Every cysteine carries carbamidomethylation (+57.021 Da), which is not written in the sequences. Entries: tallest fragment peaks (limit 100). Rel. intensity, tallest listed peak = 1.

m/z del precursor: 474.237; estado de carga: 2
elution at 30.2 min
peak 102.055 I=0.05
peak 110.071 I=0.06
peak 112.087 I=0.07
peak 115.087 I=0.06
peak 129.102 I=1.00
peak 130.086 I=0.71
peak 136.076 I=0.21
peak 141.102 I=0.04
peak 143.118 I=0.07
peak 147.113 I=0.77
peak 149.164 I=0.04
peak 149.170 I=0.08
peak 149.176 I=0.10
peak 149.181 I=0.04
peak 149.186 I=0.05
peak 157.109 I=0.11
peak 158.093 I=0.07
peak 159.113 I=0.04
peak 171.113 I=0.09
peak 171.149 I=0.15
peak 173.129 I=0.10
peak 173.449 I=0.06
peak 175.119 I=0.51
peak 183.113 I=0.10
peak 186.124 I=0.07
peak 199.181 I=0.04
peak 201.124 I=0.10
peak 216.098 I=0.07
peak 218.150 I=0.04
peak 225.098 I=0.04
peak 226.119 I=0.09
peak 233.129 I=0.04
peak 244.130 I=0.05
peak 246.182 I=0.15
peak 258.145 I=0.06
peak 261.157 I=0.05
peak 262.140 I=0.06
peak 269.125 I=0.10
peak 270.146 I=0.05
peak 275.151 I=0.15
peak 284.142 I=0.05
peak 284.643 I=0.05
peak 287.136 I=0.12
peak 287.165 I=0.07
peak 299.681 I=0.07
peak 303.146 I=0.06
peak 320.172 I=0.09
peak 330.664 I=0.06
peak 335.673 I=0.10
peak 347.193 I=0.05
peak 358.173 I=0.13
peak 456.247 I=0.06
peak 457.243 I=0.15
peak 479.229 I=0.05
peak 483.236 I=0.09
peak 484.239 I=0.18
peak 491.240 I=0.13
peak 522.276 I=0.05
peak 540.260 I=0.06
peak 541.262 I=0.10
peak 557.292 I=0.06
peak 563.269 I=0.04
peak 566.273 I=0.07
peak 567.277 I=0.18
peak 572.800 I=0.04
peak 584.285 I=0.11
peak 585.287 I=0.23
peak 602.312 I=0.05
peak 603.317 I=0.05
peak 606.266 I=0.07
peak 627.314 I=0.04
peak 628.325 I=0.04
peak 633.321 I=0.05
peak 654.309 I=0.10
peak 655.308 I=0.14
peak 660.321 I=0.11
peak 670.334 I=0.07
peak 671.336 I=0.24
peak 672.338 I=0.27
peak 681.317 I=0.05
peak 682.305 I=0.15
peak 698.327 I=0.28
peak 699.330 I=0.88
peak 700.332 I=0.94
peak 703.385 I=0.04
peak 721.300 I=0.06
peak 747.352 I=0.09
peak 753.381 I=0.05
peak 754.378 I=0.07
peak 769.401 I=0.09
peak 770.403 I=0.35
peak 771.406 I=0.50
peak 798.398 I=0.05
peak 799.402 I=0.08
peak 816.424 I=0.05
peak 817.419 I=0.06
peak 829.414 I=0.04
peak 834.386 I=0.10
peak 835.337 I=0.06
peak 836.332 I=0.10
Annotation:
| m/z | ion |
|---|---|
| 102.055 | imm E |
| 129.102 | y1-H2O |
| 130.086 | y1-NH3 |
| 147.113 | y1 |
| 173.129 | a2 |
| 183.113 | b2-H2O |
| 201.124 | b2 |
| 258.145 | y2-H2O |
| 270.146 | b3-H2O |
| 330.664 | y6++ |
| 347.193 | y3 |
| 563.269 | y5 |
| 654.309 | b7-H2O |
| 660.321 | y6 |
| 747.352 | y7 |
| 834.386 | y8 |
Match: ISSPTDAEK (0.99)
Modified residues: none
Monoisotopic mass: 946.4607 Da
Bonds covered: 6 of 8
From protein: DUF4132 domain-containing protein (HMPREF0397_1478, D5RE43)
Location: 612-620
Protein's organism: Fusobacterium nucleatum

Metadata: Source species: Fusobacterium nucleatum subsp. nucleatum ATCC 23726. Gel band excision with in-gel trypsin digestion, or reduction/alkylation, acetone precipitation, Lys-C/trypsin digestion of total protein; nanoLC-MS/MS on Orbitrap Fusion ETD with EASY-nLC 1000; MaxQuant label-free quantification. Experimental condition: strain: ATCC 23726; material: cells; genome: NZ_CP028109.1. Digested with trypsin. Spectra from Orbitrap Fusion, fragmentation method HCD.